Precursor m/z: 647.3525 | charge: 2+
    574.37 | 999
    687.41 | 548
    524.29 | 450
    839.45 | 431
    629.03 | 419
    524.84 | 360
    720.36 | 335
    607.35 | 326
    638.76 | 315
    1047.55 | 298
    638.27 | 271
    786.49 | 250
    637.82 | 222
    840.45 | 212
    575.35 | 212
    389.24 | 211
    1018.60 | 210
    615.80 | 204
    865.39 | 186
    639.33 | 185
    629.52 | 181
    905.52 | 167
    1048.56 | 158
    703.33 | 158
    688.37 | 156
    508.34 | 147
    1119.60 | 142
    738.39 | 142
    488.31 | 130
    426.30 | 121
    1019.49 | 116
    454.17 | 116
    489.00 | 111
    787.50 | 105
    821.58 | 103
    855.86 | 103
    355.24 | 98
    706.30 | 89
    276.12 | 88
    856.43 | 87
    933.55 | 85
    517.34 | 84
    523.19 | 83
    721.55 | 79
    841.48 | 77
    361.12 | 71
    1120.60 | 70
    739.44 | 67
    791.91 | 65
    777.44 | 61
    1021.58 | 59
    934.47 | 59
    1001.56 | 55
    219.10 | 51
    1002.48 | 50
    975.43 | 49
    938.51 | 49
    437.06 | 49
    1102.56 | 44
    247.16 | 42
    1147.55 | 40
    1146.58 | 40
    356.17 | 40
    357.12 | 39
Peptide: FVNM[Oxidation]VLGQITR
Estimated confidence: 0.99
Not ruled out: nothing close
Modifications: oxidation on M4
Formula: C57H96N16O16S
Monoisotopic mass: 1292.6911 Da
Matched intensity: 58%
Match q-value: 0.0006
Peak identities: 219.10 = a2; 247.16 = b2; 276.12 = y2; 361.12 = b3; 389.24 = y3; 508.34 = b4; 517.34 = y4; 524.29 = y9++; 574.37 = y5; 575.35 = y5 isotope; 607.35 = b5; 638.76 = precursor-H2O++; 687.41 = y6; 688.37 = y6 isotope; 703.33 = b6-NH3; 720.36 = b6; 721.55 = b6 isotope; 777.44 = b7; 786.49 = y7; 787.50 = y7 isotope; 905.52 = b8; 933.55 = y8; 934.47 = y8 isotope; 1001.56 = b9-NH3; 1018.60 = b9; 1019.49 = b9 isotope; 1047.55 = y9; 1048.56 = y9 isotope; 1102.56 = b10-NH3; 1119.60 = b10; 1120.60 = b10 isotope; 1146.58 = y10

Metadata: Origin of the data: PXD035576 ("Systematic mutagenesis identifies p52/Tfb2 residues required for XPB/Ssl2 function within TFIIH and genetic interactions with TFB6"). The sample was obtained from Saccharomyces cerevisiae. The sample: material: Rad3-protein A immunoprecipitate (TFIIH) from whole-cell extract; medium: CSM minus leucine; extract: IgG pull-down, TEV elution, trypsin digest. Digestion: trypsin. Data acquired on Orbitrap Eclipse. Expect fragment mass errors of up to 0.5 m/z.